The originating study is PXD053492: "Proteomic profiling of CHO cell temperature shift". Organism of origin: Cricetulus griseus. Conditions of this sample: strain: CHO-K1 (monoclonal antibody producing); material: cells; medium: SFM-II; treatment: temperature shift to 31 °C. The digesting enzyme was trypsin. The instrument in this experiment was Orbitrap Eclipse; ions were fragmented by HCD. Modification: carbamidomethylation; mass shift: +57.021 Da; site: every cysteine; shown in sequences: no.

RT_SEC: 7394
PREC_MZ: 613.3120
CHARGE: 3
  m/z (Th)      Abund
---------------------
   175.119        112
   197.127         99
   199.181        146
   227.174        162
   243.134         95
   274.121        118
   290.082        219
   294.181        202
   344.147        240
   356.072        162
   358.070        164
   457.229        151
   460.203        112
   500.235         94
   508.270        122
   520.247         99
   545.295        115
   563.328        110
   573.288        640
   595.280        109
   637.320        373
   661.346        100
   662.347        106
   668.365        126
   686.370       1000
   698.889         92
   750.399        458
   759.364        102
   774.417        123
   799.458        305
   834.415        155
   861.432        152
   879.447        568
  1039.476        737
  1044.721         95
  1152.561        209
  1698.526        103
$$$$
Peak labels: {"y3^2+": 197.127, "internal II-CO": 199.181, "internal II": 227.174, "internal EI": 243.134, "internal IC": 274.121, "internal CE": 290.082, "y2": 294.181, "internal DDI": 344.147, "internal DDII": 457.229, "b4": 460.203, "y4": 508.270, "y8^2+": 520.247, "a5": 545.295, "b5": 573.288, "y5": 637.320, "b6-H2O": 668.365, "b6": 686.370, "y6": 750.399, "b7": 799.458, "y7-H2O": 861.432, "y7": 879.447, "y8": 1039.476, "y9": 1152.561}
Best hit: TKDDIIICEIEDVFK, confident, 99%
Mods: only the fixed ones
Elemental formula: C81H132N18O28S
Theoretical neutral mass: 1836.9179 Da
Mass error: -2.0 ppm
Share of listed intensity explained: 80%
Bonds covered: 10 of 14
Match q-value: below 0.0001
Observed mass: 1836.914 Da
Order not shown by the fragments: T1-D4, F14-K15